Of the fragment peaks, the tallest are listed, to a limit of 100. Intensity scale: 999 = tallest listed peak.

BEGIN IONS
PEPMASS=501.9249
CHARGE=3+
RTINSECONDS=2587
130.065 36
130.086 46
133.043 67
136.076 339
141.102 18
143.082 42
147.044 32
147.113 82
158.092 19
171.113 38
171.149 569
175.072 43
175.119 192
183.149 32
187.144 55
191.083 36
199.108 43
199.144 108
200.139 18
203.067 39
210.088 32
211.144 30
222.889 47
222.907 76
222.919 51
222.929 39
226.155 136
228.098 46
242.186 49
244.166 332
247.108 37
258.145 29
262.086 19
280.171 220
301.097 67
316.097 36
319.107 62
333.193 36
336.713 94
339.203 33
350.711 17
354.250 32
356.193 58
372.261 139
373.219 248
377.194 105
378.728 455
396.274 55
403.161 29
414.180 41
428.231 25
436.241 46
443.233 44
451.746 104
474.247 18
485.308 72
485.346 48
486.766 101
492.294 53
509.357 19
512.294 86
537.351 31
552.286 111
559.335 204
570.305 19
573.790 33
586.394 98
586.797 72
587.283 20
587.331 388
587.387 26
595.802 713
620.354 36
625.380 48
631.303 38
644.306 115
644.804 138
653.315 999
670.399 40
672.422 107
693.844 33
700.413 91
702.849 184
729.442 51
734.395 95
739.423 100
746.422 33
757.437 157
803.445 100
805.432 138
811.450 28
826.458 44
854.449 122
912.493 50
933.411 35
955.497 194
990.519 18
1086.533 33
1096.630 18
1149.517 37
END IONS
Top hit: VVDSMTDNLRPTR (confident)
Elemental formula: C61H106N20O22S; Mass error: +1.2 ppm; Explained intensity: 50%; Bonds covered: 9 of 12; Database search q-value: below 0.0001; Observed mass: 1502.753 Da
Identified fragments: y1-NH3 (158.092); int(PT-CO) (171.113); a2 (171.149); int(DS-CO) (175.072); y1 (175.119); int(PT) (199.108); b2 (199.144); int(DS) (203.067); y3-NH3 (356.193); y3 (373.219); y6++ (378.728); y7++ (436.241); y8++ (486.766); y4-NH3 (512.294); y9++ (552.286); y10-H2O++ (586.797); y10-NH3++ (587.283); y10++ (595.802); y5-NH3 (625.380); y11-H2O++ (644.306); y11-NH3++ (644.804); y11++ (653.315); y12-H2O++ (693.844); y12++ (702.849); y6-NH3 (739.423); y7-NH3 (854.449); y8-NH3 (955.497); y9-NH3 (1086.533)
Apparently also in the isolation window: YGRPLLGC(cam)TIKPK (3+, m/z 501.62): y1 (147.113); y2 (244.166); y3 (372.261); b3 (377.194); b4 (474.247); y4 (485.346); y5 (586.394); b5 (587.331); b6 (700.413); y6 (746.422); b7 (757.437); y7 (803.445)

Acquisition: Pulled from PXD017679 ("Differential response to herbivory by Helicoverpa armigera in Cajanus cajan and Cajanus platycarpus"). Species: Cajanus cajan. Leaf protein extraction, FASP digestion with trypsin, C18 stage-tip cleanup, LC-MS/MS on Q Exactive HF. Experimental condition: material: leaf. The protein sample was treated with trypsin for digestion. The instrument used was Q Exactive HF.